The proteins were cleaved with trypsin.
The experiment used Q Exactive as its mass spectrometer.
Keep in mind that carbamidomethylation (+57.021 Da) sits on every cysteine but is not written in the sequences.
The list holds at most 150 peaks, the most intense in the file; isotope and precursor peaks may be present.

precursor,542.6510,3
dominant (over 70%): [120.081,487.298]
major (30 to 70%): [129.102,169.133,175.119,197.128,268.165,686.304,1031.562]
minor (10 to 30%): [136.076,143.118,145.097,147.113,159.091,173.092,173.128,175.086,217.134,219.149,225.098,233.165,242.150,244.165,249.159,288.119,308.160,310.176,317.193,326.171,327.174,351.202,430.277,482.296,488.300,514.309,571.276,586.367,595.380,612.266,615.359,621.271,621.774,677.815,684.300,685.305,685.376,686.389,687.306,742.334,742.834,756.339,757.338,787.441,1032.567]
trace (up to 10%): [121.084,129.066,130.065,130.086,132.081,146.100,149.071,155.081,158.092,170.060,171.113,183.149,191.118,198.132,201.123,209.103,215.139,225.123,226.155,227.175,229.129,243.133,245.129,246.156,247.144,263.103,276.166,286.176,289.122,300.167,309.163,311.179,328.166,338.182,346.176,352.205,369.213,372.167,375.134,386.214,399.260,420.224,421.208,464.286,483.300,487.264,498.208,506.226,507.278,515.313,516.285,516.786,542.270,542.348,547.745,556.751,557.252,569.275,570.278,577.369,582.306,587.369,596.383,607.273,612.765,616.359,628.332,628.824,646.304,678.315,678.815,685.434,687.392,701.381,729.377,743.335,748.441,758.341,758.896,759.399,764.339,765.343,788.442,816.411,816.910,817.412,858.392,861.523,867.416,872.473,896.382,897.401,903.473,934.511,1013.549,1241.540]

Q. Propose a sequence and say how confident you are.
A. PVATLLPFTATPNRK
Confidence: very high

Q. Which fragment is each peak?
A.
mz,ion
147.113,y(1)
514.309,y(4)
615.359,y(5)
686.389,y(6)
787.441,y(7)
934.511,y(8)
1031.562,y(9)
516.285,y(9)²⁺
197.128,b(2)
268.165,b(3)
369.213,b(4)
482.296,b(5)
595.380,b(6)
129.102,y(1)-H2O
130.086,y(1)-NH3
1013.549,y(9)-H2O
507.278,y(9)-H2O²⁺
351.202,b(4)-H2O
464.286,b(5)-H2O
577.369,b(6)-H2O
169.133,a(2)
286.176,internal ATL
328.166,internal PFT-H2O
346.176,internal PFT
399.260,internal ATLL
421.208,internal FTAT
120.081,immonium F
121.084,immonium F iso1
198.132,b(2) iso1
352.205,b(4)-H2O iso1
483.300,b(5) iso1
515.313,y(4) iso1
516.786,y(9)²⁺ iso1
596.383,b(6) iso1
616.359,y(5) iso1
687.392,y(6) iso1
788.442,y(7) iso1
1032.567,y(9) iso1
Probable co-eluting peptide: SHILMFLPK/2 at m/z 543.31, with b(2) 225.098, y(2) 244.165, b(3) 338.182, b(5) 582.306, b(6) 729.377, y(6) 748.441, y(7) 861.523